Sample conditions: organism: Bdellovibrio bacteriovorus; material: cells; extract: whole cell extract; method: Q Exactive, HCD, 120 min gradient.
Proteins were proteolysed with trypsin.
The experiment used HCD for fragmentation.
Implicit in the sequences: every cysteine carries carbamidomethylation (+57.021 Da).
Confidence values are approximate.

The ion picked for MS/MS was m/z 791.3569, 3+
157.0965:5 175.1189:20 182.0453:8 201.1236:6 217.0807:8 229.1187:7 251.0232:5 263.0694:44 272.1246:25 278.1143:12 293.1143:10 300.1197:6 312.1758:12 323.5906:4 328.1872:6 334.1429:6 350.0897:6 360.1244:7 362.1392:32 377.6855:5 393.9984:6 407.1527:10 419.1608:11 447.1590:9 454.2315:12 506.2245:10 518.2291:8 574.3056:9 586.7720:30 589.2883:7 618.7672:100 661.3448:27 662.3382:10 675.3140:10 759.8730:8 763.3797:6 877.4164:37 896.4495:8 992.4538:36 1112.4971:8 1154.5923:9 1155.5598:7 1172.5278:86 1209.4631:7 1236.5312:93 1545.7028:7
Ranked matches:
  GVDM[Oxidation]VVNYELPM[Oxidation]DSESYVHR: 99%
Formula: C101H154N26O36S2
Theoretical neutral mass: 2371.0460 Da
Error: +1.2 ppm
Cleavages seen: 12 of 19
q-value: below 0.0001
Protein's organism: Bdellovibrio bacteriovorus
Measured neutral mass: 2371.049 Da
Residues whose order the peaks leave open: G1-V2, V6-E9, P11-M12, S14-E15, Y17-V18
Fragment matches: {"y1": 175.1189, "y2": 312.1758, "y4": 574.3056, "y5": 661.3448, "y7": 877.4164, "y8": 992.4538, "y10": 1236.5312, "y10++": 618.7672, "y11++": 675.3140, "b2": 157.0965, "b3": 272.1246, "b4": 419.1608, "b5": 518.2291, "y10-CH4SO": 1172.5278, "y10-CH4SO++": 586.7720, "b5-CH4SO": 454.2315, "internal SE": 217.0807, "internal DM[Oxidation]": 263.0694, "internal NY": 278.1143, "internal YE": 293.1143, "internal PM[Oxidation]D": 360.1244, "internal VDM[Oxidation]": 362.1392, "internal VNYE": 506.2245}